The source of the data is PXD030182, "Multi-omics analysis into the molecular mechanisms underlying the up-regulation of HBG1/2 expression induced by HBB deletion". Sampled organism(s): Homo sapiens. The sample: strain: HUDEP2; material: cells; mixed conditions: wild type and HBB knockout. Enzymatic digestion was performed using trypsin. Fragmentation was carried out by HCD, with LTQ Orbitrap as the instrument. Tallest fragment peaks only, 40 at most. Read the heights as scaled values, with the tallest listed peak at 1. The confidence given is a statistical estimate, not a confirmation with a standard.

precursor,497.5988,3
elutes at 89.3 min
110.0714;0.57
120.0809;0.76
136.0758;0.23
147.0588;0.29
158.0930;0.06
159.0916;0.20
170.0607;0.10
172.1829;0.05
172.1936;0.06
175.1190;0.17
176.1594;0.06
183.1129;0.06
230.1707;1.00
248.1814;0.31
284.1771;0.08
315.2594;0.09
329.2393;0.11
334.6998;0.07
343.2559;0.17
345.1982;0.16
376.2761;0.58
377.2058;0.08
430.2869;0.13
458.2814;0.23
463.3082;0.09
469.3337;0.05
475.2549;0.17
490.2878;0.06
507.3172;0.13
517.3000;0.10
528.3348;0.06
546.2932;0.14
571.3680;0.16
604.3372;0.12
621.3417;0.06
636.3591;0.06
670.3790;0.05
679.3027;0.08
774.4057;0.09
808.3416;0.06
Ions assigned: 376.2761 (y1 +K(tmt)) | 507.3172 (y2 +M) | 636.3591 (y3 +E) | 377.2058 (b1 +(tmt)-M(ox)) | 490.2878 (b2 +I) | 120.0809 (imm. F) | 230.1707 (intact tag)
Best match: (tmt)-M(ox)IMSFEMK(tmt)
Match confidence: near certain
Competing matches: none found
Modifications: a TMT 6/10/11-plex tag on the N-terminus, oxidation on M1 and a TMT 6/10/11-plex tag on K8
Monoisotopic mass: 1489.7749 Da
Precursor mass error: -0.2 ppm
Share of listed intensity explained: 38%
Bonds covered: 5 of 7
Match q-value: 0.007
Measured neutral mass: 1489.775 Da